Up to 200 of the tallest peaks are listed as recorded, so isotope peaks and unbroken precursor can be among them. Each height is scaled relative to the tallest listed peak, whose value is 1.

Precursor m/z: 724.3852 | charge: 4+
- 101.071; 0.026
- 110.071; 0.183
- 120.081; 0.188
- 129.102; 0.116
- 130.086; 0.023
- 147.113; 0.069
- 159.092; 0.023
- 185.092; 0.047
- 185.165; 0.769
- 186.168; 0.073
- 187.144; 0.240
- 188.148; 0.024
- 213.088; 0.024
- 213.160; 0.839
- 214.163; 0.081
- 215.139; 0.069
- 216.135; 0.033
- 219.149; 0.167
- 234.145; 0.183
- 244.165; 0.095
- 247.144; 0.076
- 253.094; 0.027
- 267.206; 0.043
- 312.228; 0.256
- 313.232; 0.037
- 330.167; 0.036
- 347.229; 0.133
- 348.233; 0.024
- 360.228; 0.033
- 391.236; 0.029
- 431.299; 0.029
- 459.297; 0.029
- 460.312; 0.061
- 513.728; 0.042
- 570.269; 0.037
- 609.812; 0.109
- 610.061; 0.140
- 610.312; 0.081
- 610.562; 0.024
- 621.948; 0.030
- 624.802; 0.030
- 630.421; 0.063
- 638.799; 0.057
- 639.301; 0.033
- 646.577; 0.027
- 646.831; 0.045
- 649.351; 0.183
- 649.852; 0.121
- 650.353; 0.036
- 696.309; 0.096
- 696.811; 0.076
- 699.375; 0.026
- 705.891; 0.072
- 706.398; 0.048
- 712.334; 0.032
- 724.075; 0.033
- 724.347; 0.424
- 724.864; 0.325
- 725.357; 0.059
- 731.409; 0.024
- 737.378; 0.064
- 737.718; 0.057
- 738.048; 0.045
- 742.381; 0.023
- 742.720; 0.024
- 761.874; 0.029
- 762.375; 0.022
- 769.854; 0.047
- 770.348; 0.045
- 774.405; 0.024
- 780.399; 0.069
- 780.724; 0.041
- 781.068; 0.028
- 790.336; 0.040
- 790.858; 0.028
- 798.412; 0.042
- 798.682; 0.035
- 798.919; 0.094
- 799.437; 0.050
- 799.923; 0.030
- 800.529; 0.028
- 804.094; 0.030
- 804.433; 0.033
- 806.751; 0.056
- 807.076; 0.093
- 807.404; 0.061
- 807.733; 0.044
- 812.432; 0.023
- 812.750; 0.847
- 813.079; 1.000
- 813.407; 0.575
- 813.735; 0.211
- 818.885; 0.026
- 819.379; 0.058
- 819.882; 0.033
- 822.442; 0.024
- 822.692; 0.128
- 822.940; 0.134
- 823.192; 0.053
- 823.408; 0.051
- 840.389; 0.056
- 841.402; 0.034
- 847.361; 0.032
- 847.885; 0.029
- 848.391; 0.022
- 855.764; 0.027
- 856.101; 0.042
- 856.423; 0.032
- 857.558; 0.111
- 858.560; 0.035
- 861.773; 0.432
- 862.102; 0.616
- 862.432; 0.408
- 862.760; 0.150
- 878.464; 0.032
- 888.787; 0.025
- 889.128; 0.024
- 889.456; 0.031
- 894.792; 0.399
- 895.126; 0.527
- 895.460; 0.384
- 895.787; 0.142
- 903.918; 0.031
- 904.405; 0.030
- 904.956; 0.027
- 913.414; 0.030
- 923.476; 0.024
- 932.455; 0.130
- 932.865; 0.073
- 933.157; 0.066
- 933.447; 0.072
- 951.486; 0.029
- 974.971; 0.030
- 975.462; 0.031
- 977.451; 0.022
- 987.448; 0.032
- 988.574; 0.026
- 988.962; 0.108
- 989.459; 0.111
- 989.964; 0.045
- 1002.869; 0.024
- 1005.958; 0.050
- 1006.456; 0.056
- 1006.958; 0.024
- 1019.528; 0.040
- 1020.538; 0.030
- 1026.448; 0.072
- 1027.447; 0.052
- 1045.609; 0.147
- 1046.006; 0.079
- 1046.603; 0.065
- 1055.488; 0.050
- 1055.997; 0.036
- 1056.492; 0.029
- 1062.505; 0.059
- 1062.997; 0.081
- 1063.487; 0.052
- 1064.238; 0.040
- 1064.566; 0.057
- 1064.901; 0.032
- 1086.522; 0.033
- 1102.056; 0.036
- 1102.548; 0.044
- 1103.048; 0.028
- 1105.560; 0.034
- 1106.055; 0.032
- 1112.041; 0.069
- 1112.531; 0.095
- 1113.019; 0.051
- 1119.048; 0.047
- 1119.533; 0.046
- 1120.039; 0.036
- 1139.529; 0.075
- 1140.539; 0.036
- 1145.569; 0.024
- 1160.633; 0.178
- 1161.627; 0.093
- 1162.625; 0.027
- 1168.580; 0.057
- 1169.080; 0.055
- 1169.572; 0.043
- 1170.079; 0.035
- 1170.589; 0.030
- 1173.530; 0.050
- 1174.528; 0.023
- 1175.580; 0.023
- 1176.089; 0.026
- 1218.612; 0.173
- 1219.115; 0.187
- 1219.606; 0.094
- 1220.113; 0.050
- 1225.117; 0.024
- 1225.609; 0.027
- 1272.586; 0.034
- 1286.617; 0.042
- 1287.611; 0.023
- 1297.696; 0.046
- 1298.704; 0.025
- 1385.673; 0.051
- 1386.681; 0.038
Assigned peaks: y24+++ M+1 813.079, y24+++ 812.750, b2 213.160, a2 185.165, y25+++ M+1 862.102, y24+++ M+2 813.407, y26+++ M+1 895.126, y25+++ 861.773, y25+++ M+2 862.432, y26+++ 894.792, y26+++ M+2 895.460, b3 312.228, y24+++ M+3 813.735, F immonium 120.081, y24++ M+1 1219.115, y2 234.145, y13++ 649.351, H immonium 110.071, y12 1160.633, y24++ 1218.612, int VF-CO 219.149, y25+++ M+3 862.760, y11 1045.609, y3 347.229, y13++ M+1 649.852, y1-H2O 129.102, y9 857.558, y24++ M+2 1219.606, y16++ 798.919, y12 M+1 1161.627, b2 M+1 214.163, int VF 247.144, a2 M+1 186.168, y14++ 705.891, y23+++ 780.399, y1 147.113, y22+++ 737.378, y6 630.421, y4 460.312, y22+++ M+1 737.718, y24++ M+3 1220.113, y14++ M+1 706.398, int PD-CO 185.092, y13 1297.696, y22+++ M+2 738.048, y25++++ M+1 646.831, b3 M+1 313.232, y13++ M+2 650.353, y9 M+1 858.560, y22++ 1105.560, int LVF 360.228, y2-H2O 216.135, y22++ M+1 1106.055, b4 459.297, a4 431.299, y8 800.529, int HD 253.094, y12 M+2 1162.625, y18++ 904.956, y25++++ 646.577, y10 988.574, y13 M+1 1298.704, int PD 213.088, y3 M+1 348.233, y1-NH3 130.086
Candidate: VLVFPEGSRTPDGEIHDGMGGIGLILSK (confident, 99%)
Formula: C128H208N34O40S
Calculated monoisotopic mass: 2893.5008 Da
Explained intensity: 61%
Protein match: Phospholipid/glycerol acyltransferase (Amuc_0595, B2UPF5)
Location: 107-134
Organism: Akkermansia muciniphila
Precursor neutral mass: 2893.512 Da
Order not fixed by the main ion series: V1-L2, G7-T10, P11-D12, G13-E14, G21-I22, G23-L24

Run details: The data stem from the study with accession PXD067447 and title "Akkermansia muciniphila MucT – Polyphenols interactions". The sample analysed here came from Akkermansia muciniphila ATCC BAA-835. Conditions of this sample: strain: MucT (ATCC BAA-835); material: cells; medium: basal medium; treatment: vehicle control; time: 21 h. The protein sample was treated with trypsin for digestion. Instrument used: Orbitrap Exploris 480. Fragmentation used: HCD.